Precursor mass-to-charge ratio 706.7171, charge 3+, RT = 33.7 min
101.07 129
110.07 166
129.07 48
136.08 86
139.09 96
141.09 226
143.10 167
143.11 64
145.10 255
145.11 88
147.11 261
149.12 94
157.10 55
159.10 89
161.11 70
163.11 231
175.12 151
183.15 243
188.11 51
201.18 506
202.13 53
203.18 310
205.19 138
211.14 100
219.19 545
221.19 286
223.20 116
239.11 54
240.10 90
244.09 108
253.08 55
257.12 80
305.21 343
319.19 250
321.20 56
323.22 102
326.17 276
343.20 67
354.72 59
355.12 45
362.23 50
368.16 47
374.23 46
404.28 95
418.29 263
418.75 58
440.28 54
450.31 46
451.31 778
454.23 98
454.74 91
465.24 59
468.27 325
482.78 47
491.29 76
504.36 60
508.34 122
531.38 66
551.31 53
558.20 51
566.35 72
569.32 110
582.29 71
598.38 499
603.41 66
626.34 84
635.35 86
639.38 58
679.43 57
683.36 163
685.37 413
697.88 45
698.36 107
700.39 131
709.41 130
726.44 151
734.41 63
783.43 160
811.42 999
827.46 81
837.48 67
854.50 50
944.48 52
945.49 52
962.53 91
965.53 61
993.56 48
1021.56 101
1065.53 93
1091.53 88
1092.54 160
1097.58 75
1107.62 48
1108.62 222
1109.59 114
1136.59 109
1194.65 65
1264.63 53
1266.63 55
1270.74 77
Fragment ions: 101.07 (Q immonium); 136.08 (Y immonium); 326.17 (PLD internal); 440.28 (a1+); 451.31 (y1+); 454.23 (QPLD internal); 468.27 (b1+); 551.31 (b2-H2O+); 569.32 (b2+); 582.29 (PLDQQ internal); 598.38 (y2+); 626.34 (b3+); 683.36 (b4+); 709.41 (y3-NH3+); 726.44 (y3+); 783.43 (a5+); 811.42 (b5+); 837.48 (y4-NH3+); 854.50 (y4+); 965.53 (y5-NH3+); 993.56 (a7+); 1021.56 (b7+); 1097.58 (y6+); 1136.59 (b8+); 1264.63 (b9+)
Potential peptides:
  [+304.2054]-YTGGQPLDQQQFK[+304.2054] (0.99)
Molecular formula: C81[13C]14H148N24[15N]2O28; Calculated mass: 2117.1367 Da; Error: -3.4 ppm; Explained intensity: 34%; Cleavages seen: 11 of 12; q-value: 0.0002; Protein's organism: Penaeus vannamei

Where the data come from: The sample originates from Penaeus vannamei. Enzyme: trypsin. The instrument was Q Exactive HF.